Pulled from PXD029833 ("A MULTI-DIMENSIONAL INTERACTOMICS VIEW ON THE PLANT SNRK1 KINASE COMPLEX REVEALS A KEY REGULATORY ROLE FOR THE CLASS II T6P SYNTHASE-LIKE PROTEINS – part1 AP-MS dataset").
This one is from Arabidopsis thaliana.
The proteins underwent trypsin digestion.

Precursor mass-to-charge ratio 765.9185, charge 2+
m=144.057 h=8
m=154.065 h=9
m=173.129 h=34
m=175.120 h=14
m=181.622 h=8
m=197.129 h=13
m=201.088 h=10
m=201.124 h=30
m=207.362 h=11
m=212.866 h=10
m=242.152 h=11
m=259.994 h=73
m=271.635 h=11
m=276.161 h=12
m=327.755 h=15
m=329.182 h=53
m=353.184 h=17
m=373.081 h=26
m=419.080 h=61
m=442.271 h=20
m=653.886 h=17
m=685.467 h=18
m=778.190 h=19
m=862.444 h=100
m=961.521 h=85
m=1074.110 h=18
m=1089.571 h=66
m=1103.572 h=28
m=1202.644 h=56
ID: SLQLQVSEMNLLR - high
Elemental formula: C65H115N19O21S
Monoisotopic mass: 1529.8236 Da
Error: -0.7 ppm
Matched intensity: 55%
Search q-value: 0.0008
Assignments: {"a2": 173.129, "y1": 175.120, "b2": 201.124, "int LQ": 242.152, "b3": 329.182, "b4": 442.271, "y7": 862.444, "y8": 961.521, "y9": 1089.571, "y10": 1202.644}